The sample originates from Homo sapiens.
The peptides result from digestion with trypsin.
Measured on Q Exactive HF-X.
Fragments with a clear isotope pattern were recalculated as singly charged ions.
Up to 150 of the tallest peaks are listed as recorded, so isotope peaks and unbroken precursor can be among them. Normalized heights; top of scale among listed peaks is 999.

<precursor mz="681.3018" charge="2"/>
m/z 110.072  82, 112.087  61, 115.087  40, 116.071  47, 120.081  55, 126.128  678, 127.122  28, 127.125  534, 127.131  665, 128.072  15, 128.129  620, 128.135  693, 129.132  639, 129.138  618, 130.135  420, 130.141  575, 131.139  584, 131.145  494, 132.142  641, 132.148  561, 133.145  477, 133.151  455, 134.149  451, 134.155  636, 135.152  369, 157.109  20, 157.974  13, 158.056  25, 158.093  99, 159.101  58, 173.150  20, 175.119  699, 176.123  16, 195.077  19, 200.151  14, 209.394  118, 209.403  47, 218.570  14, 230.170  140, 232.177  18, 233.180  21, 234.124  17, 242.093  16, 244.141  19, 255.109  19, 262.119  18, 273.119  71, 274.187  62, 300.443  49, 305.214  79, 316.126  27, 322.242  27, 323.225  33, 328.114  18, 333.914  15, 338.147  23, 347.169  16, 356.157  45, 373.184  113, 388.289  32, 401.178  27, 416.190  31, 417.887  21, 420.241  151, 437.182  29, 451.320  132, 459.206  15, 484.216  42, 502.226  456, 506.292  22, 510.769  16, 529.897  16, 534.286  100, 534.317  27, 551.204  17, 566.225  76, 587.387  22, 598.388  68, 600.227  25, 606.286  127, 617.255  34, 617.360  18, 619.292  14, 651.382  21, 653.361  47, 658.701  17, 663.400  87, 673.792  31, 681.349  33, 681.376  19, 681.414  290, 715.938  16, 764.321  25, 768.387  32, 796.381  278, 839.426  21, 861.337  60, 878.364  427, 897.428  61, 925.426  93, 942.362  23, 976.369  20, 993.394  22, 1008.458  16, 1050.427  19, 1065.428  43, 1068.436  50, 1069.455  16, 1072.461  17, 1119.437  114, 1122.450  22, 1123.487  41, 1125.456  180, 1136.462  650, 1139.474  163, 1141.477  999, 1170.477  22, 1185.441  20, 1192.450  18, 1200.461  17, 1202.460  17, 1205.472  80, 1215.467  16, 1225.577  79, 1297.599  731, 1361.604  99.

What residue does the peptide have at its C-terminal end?
R, that is, arginine.

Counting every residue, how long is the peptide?
8 amino acid residues.

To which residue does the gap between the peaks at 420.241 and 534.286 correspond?
Observed difference: 114.045. Matching residue: asparagine (N). Residue mass: 114.043.

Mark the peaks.
Imm-R-NH3 112.09
Imm-F 120.08
reporter 126.13
reporter 127.12
reporter 127.13
reporter 127.13
reporter 128.13
reporter 128.14
reporter 129.13
reporter 129.14
reporter 130.14
reporter 130.14
reporter 131.14
reporter 131.15
reporter 132.14
reporter 132.15
reporter 133.15
reporter 133.15
reporter 134.15
reporter 134.16
reporter 135.15
y1-H2O 157.11
y1-NH3 158.09
y1 175.12
y1 iso1 176.12
y2-NH3 273.12
whole tag 305.21
y3-CH4SO 373.18
b1 420.24
y3 437.18
y4-CH4SO 502.23
a2 506.29
b2 534.29
y4 566.23
y5-CH4SO 617.26
a3 653.36
y6-CH4SO 764.32
a4 768.39
b4 796.38
y7-CH4SO 878.36
a5 897.43
b5 925.43
y7 942.36
b6-CH4SO 1008.46
b6 1072.46
b7-CH4SO 1123.49
precursor 1361.60

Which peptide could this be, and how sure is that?
[+304.2071]-DNFDEM[+15.9949]DR
Assignment confidence: near certain

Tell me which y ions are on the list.
y1, y3, y4 and y7.